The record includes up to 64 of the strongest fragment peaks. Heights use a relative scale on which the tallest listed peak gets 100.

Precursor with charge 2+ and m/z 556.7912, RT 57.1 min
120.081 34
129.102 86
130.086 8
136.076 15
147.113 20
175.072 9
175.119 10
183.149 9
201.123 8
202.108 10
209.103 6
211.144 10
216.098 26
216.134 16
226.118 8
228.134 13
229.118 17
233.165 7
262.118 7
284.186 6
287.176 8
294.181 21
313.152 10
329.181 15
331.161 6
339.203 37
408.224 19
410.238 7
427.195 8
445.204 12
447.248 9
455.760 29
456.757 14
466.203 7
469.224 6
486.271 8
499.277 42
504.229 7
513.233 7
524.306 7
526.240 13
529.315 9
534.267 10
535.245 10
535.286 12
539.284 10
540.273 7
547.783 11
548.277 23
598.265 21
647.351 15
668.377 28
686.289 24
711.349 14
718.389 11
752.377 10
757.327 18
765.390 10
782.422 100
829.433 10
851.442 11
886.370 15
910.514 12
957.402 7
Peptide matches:
1. DSKNIFNFK (0.99)
Formula: C51H77N13O15; Share of listed intensity explained: 53%; Backbone bonds with an ion: 7 of 8; Protein match: Apolipoprotein B-100 (APOB, P04114); Residues: 1722-1730; Protein's organism: Homo sapiens; Observed mass: 1111.568 Da; Order not fixed by the main ion series: I5-F6
Peak labels: 782.422: y6+, 129.102: y1-H2O+, 499.277: y8++, 120.081: imm. F, 455.760: y7++, 668.377: y5+, 548.277: precursor-NH3++, 294.181: y2+, 147.113: y1+, 408.224: y3+, 216.134: SK internal, 228.134: NI internal, 910.514: y7+, 445.204: b4+, 547.783: precursor-H2O++, 313.152: b3-H2O+, 765.390: y6-NH3+, 175.072: a2+, 447.248: y7-NH3++, 130.086: y1-NH3+, 427.195: b4-H2O+, 540.273: b5-H2O+, 262.118: FN internal, 331.161: b3+

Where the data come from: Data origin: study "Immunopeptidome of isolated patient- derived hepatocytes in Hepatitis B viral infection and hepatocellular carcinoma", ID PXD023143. The sample was taken from Homo sapiens. Sample conditions: extract: HLA-I bound peptides (immunoprecipitation). The analysis was done without digesting the sample with a protease. The mass spectrometer used was Orbitrap Fusion Lumos, with HCD as the fragmentation method.